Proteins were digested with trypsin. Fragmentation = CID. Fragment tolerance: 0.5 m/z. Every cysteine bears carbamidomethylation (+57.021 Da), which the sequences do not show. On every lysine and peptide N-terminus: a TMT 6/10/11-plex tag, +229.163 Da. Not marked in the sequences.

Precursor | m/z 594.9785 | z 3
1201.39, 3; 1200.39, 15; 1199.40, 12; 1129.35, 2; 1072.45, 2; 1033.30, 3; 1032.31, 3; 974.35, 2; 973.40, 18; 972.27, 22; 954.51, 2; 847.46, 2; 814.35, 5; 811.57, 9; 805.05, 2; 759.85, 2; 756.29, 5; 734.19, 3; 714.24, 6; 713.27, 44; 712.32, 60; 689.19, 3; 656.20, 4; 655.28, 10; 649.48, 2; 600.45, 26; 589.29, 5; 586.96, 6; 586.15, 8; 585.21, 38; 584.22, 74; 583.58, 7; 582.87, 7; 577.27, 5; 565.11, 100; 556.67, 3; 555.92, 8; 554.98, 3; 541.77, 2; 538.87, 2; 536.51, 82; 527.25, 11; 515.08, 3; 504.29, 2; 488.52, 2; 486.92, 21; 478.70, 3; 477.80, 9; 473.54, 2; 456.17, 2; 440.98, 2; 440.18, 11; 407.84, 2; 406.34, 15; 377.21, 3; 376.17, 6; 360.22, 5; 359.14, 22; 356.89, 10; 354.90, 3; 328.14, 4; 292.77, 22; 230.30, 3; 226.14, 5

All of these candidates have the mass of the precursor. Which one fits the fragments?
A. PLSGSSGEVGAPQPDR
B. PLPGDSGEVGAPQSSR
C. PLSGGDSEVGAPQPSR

Answer: C, PLSGGDSEVGAPQPSR. Totals of matched b and y ions: 7 for A, 1 for B and 16 for C.

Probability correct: 0.99
Labelled peaks: 292.77 y5++ or b4++, 328.14 y6++, 356.89 y7++, 359.14 y3, 360.22 y3 isotope, 406.34 y8++, 440.18 b2, 477.80 b8-H2O++, 486.92 b8++, 527.25 b3, 536.51 b9++, 565.11 b10++, 584.22 y5 or b4, 600.45 b11++ or y12++, 655.28 y6, 656.20 y6 isotope, 712.32 y7, 756.29 b6, 972.27 b8, 1199.40 y12